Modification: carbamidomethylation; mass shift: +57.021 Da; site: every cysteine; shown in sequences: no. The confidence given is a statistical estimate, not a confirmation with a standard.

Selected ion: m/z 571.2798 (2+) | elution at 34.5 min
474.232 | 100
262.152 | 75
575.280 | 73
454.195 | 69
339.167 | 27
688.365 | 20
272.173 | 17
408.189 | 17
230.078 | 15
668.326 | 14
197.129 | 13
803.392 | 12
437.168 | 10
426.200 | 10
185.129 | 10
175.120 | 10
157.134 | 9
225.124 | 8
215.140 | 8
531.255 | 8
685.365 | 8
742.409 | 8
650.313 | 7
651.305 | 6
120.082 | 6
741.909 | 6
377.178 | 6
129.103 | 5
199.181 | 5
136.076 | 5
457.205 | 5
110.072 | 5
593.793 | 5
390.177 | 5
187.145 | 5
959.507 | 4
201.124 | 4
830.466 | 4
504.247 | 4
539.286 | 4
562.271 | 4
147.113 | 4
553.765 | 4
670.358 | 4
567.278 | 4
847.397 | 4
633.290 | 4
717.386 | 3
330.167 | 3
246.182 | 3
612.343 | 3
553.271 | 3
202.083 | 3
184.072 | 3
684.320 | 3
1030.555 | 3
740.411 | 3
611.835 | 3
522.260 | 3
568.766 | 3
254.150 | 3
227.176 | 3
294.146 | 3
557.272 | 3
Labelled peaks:
474.232: y4
262.152: y2
575.280: y5
454.195: b4
339.167: b3
688.365: y6
230.078: ND internal
668.326: b6
197.129: a2
803.392: y7
437.168: b4-17
426.200: a4
175.120: y1
225.124: b2
215.140: LT internal
650.313: b6-18
651.305: b6-17
377.178: y3
457.205: y4-17
187.145: LT-28 internal
539.286: a5
562.271: parent-18^2
670.358: y6-18
567.278: b5
330.167: DLT internal
202.083: ND-28 internal
557.272: y5-18
Sequences that fit:
1. [Gln->pyro-Glu]-QLNDLTPDSR - 99%
Calculated mass: 1140.5411 Da | Explained intensity: 73% | Bond coverage: 8 of 9 | Protein's organism: Homo sapiens

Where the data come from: Sample: Homo sapiens. The spectra were recorded with HCD fragmentation.